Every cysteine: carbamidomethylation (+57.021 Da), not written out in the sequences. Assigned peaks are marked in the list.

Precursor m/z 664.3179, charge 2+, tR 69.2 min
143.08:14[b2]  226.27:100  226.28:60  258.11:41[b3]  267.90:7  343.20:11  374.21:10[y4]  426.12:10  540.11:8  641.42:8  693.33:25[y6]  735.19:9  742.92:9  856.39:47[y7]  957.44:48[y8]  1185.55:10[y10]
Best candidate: AADLTYW(+3.99)EGAAR
How sure: high
Modified residues: oxidation to kynurenine on W7; Calculated mass: 1326.6204 Da; Cleavages seen: 6 of 11; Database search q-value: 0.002; Observed mass: 1326.621 Da

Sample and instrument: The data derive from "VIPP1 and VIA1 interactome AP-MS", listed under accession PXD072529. The study covers Synechocystis sp. PCC 6803 and Chlamydomonas reinhardtii. The protein sample was treated with trypsin for digestion. The data were collected using HCD fragmentation.